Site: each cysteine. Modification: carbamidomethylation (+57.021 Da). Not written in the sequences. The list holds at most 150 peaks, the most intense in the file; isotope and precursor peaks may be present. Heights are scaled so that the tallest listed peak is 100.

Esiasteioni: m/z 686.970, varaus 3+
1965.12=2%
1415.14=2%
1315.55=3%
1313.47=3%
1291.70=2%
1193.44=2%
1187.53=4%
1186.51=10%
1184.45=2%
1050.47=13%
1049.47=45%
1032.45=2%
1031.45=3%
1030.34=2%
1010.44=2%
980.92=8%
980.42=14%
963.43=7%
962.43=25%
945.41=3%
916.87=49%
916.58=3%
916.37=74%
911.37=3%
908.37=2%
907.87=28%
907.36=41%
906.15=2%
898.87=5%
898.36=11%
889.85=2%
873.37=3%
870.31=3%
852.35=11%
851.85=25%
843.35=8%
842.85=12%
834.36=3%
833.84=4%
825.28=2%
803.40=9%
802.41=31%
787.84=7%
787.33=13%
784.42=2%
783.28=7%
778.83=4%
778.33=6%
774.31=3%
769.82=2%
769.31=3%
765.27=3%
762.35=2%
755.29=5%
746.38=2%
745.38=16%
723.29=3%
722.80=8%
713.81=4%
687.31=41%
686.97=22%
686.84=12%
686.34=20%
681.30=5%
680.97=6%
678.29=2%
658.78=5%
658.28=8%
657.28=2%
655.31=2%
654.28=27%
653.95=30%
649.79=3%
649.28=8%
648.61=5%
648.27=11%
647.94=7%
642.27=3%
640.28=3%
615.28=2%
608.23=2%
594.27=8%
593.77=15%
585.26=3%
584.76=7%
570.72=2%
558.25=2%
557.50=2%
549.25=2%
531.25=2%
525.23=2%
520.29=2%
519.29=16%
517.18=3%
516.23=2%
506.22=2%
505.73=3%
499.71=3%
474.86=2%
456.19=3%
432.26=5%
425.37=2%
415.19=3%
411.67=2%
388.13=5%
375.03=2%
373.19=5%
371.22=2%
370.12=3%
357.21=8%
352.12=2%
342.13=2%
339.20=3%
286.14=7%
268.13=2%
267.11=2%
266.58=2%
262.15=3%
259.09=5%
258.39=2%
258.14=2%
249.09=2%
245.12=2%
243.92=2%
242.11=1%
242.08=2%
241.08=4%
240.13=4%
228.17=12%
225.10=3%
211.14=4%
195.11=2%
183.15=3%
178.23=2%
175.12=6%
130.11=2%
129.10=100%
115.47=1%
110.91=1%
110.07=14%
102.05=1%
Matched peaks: imm E 102.05, imm H 110.07, y1 175.12, b2-NH3 211.14, internal HS 225.10, b2 228.17, internal KE-H2O 240.13, internal EE-H2O 241.08, internal EE-H2O+i 242.08, y2-NH3 245.12, internal KE 258.14, internal EE 259.09, y2 262.15, internal EH 267.11, b3-H2O 339.20, b3 357.21, internal EEE-H2O 370.12, y7(2+) 373.19, internal EEE 388.13, y4 432.26, b8(2+) 505.73, y10-H2O(2+) 516.23, internal EEEE 517.18, y5 519.29, y5+i 520.29, y10(2+) 525.23, b9(2+) 549.25, y11-H2O(2+) 584.76, y11(2+) 593.77, y11(2+)+i 594.27, y17(3+) 653.95, y17(3+)+i 654.28, y12(2+) 658.28, y12(2+)+i 658.78, p-H2O(3+) 680.97, p(3+) 686.97, p(3+)+i 687.31, y13-H2O(2+) 713.81, y13(2+) 722.80, y7 745.38, y14-H2O(2+) 778.33, y14(2+) 787.33, y14(2+)+i 787.84, y8 802.41, b15-H2O(2+) 833.84, b15(2+) 842.85, b15(2+)+i 843.35, y15(2+) 851.85, y15(2+)+i 852.35, b7 873.37, y16-H2O(2+) 907.36, y16-H2O(2+)+i 907.87, y16-H2O(2+)+2i 908.37, y16(2+) 916.37, y16(2+)+i 916.87, y9-NH3 945.41, y9 962.43, y9+i 963.43, y17(2+) 980.42, y17(2+)+i 980.92, b8 1010.44, y10-H2O 1031.45, y10-H2O+i 1032.45, y10 1049.47, y10+i 1050.47, y11 1186.51, y12 1315.55
Suggested sequence: VKEEEEEHSCGPESGLSR - secure, 99%
Theoretical neutral mass: 2057.8960 Da | Stretches of unproven order: P12-E13

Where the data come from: Sample details: run type: standard. Ions fragmented via HCD. Origin: chemical peptide synthesis.